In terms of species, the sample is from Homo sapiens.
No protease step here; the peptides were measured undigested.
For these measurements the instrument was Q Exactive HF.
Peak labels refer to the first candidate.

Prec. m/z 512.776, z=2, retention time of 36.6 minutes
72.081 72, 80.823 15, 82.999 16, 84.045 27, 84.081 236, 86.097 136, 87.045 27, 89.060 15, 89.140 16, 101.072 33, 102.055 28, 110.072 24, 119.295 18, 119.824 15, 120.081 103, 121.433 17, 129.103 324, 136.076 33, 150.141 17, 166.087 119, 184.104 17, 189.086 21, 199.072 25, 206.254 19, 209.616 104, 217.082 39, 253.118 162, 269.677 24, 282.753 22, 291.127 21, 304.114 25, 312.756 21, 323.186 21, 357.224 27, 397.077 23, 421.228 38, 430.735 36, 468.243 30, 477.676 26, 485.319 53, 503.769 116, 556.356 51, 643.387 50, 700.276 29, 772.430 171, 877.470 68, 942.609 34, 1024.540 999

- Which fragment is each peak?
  {"166.087": "y1 +F", "253.118": "y2 +S", "357.224": "b3 +SRL", "485.319": "b4 +K", "556.356": "b5 +A", "643.387": "b6 +S", "772.430": "b7 +E", "269.677": "b5-H2O^2", "421.228": "b8-H2O^2", "503.769": "precursor-H2O^2", "1024.540": "precursor", "304.114": "internal SES", "84.045": "immonium E-H2O", "84.081": "immonium K-NH3", "86.097": "immonium L/I", "102.055": "immonium E", "120.081": "immonium F"}

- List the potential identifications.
    SRLKASESF, 0.99

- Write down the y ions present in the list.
  y1 and y2.

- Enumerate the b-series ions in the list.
  b3, b4, b5, b6 and b7.

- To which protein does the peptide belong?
  UBA-like domain-containing protein 1 (UBALD1, Q8TB05), residues 83 to 91.